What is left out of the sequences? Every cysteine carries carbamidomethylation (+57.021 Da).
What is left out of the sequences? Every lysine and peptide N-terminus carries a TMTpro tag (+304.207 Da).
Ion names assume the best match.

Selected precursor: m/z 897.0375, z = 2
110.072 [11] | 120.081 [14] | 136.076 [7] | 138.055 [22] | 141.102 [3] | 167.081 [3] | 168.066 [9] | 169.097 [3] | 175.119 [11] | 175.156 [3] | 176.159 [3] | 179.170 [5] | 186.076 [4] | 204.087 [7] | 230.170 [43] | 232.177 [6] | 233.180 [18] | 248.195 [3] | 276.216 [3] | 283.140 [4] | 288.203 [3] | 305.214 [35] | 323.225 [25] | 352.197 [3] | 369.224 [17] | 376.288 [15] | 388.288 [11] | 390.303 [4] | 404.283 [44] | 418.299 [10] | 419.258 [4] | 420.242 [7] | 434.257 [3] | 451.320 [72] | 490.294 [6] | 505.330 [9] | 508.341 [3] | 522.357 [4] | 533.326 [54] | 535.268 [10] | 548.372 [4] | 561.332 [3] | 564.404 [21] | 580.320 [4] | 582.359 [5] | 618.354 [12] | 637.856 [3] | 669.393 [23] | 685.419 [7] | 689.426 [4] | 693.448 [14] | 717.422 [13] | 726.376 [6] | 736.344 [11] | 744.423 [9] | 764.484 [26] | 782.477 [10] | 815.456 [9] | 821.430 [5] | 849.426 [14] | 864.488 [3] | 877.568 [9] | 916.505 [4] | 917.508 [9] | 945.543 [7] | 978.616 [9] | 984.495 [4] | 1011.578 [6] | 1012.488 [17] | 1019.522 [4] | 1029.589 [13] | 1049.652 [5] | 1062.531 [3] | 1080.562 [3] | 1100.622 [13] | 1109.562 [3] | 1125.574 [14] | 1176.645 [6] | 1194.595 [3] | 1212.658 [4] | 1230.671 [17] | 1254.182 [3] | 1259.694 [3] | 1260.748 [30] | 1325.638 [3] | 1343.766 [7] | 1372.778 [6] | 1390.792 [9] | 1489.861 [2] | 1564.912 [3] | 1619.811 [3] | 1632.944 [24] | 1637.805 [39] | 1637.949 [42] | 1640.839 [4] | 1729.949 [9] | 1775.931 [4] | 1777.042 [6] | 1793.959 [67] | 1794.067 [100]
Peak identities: 451.32 -> y1 | 564.40 -> y2 | 693.45 -> y3 | 764.48 -> y4 | 877.57 -> y5 | 978.62 -> y6 | 1049.65 -> y7 | 1260.75 -> y9 | 404.28 -> b1 | 533.33 -> b2 | 744.42 -> b4 | 815.46 -> b5 | 916.51 -> b6 | 1029.59 -> b7 | 1100.62 -> b8 | 1011.58 -> b7-18 | 376.29 -> a1 | 505.33 -> a2 | 283.14 -> internal PNA | 305.21 -> tag ion
Sequences that fit:
1. VEPNATIAEIK (almost certain, 99%)
Modified residues: only the fixed ones
Backbone bonds with an ion: 9 of 10
Source protein: Very-long-chain enoyl-CoA reductase (TECR, A0A9F5MT82)
Taxon: Python bivittatus

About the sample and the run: The analysed material came from Python bivittatus. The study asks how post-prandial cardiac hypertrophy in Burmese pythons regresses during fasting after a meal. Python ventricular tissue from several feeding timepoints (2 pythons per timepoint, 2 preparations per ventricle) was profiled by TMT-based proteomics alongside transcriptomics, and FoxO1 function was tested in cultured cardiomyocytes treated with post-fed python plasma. Experimental condition: material: heart ventricle tissue; mixed: pooled feeding timepoints (TMT multiplex). The digestion used trypsin. MS used: Q Exactive HF-X. Multiply charged fragments may be listed at their singly charged m/z, since the data were charge-deconvoluted.